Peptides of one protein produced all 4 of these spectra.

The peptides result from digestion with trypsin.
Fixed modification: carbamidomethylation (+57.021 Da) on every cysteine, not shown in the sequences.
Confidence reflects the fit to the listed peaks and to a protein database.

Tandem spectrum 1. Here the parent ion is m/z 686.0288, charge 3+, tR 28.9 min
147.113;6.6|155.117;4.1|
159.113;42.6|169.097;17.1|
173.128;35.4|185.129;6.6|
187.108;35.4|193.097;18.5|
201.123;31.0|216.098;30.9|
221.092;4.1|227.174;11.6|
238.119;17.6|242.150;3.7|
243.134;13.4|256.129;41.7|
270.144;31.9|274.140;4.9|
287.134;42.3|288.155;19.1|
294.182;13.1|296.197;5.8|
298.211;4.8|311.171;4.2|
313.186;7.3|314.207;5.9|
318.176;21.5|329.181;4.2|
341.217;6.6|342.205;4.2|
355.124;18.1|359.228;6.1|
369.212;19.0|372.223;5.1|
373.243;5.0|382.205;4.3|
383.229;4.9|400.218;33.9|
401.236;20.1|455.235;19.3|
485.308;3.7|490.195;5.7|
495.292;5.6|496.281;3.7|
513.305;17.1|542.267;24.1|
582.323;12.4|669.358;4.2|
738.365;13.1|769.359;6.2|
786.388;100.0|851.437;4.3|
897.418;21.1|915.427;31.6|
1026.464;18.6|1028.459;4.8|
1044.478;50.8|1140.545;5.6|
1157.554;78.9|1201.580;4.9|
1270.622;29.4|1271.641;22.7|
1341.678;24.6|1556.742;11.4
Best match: VSSLLSQAILEEPFSHNGK (confidence 99%)
Labelled peaks:
147.11,y1
318.18,y3
455.24,y4
542.27,y5
786.39,y7
915.43,y8
1044.48,y9
1157.55,y10
1341.68,y12
187.11,b2
274.14,b3
769.36,y7-NH3
897.42,y8-H2O
1026.46,y9-H2O
169.10,b2-H2O
256.13,b3-H2O
369.21,b4-H2O
159.11,a2
173.13,SL-CO internal
185.13,AI internal
201.12,SL internal
216.10,SQ internal
227.17,LL internal
243.13,LE internal
270.14,SSL-H2O internal
287.13,SQA internal
288.16,SSL internal
296.20,SLL-H2O internal
298.21,AIL internal
311.17,LSQ-H2O internal
313.19,QAI internal
314.21,SLL internal
329.18,LSQ internal
400.22,LSQA internal
401.24,SSLL internal

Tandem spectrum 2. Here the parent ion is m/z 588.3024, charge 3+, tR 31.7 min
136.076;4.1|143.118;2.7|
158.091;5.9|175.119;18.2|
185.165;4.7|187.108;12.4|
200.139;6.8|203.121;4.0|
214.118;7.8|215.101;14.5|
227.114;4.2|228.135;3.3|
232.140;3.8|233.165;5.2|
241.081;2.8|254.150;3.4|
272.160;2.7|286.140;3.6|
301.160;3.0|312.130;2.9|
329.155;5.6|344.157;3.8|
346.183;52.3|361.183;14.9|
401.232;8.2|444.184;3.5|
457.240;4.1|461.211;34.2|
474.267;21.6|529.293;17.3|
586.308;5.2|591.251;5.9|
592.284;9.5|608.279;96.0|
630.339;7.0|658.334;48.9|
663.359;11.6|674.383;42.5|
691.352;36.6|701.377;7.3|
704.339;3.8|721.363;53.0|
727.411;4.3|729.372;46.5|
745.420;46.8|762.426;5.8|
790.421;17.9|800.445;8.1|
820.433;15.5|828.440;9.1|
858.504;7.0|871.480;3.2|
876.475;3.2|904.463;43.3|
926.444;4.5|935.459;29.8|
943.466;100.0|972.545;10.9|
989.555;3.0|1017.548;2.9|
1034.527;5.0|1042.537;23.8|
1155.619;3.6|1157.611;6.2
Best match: RMLQEAVDVLFDNGR (confidence 99%)
Labelled peaks:
175.12,y1
232.14,y2
346.18,y3
461.21,y4
608.28,y5
721.36,y6
361.18,y6++
820.43,y7
935.46,y8
1034.53,y9
401.23,b3
529.29,b4
658.33,b5
729.37,b6
828.44,b7
943.47,b8
1042.54,b9
1155.62,b10
158.09,y1-NH3
329.16,y3-NH3
444.18,y4-NH3
591.25,y5-NH3
704.34,y6-NH3
926.44,b8-NH3
630.34,a5
701.38,a6
800.45,a7
187.11,VD-CO internal
215.10,VD internal
286.14,AVD internal

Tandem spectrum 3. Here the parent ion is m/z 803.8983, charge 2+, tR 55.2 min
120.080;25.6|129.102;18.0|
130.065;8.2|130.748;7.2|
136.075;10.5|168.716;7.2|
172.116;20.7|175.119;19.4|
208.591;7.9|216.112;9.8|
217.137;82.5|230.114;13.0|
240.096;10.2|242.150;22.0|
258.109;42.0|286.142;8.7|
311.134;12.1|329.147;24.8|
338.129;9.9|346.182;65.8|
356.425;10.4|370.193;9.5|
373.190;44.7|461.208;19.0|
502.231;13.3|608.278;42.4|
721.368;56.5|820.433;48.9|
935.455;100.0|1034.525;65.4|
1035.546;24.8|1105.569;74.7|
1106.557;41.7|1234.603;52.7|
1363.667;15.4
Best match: MLQEAVDVLFDNGR (confidence 99%)
Labelled peaks:
175.12,y1
346.18,y3
461.21,y4
608.28,y5
721.37,y6
820.43,y7
935.46,y8
1034.53,y9
1105.57,y10
1234.60,y11
373.19,b3
502.23,b4
217.14,a2
230.11,QE-CO internal
240.10,QE-H2O internal
242.15,LQ internal
258.11,QE internal
311.13,QEA-H2O internal
329.15,QEA internal
120.08,immonium F

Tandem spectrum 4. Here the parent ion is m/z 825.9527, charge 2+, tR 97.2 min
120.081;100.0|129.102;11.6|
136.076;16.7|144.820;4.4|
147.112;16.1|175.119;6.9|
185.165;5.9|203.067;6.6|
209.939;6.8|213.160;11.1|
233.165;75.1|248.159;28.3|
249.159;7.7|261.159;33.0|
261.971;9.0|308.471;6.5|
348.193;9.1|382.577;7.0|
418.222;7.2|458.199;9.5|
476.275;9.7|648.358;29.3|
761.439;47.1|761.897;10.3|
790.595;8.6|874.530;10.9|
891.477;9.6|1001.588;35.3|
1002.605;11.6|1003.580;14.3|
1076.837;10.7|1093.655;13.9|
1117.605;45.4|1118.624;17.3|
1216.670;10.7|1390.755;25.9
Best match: LFSSVNEIITAIDTK (confidence 99%)
Labelled peaks:
147.11,y1
248.16,y2
476.28,y4
648.36,y6
761.44,y7
874.53,y8
1003.58,y9
1117.61,y10
1216.67,y11
1390.76,y13
261.16,b2
348.19,b3
129.10,y1-H2O
233.17,a2
120.08,immonium F

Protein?
Bifunctional DNA-directed RNA polymerase subunit beta-beta' (rpoBC, O25806, Helicobacter pylori).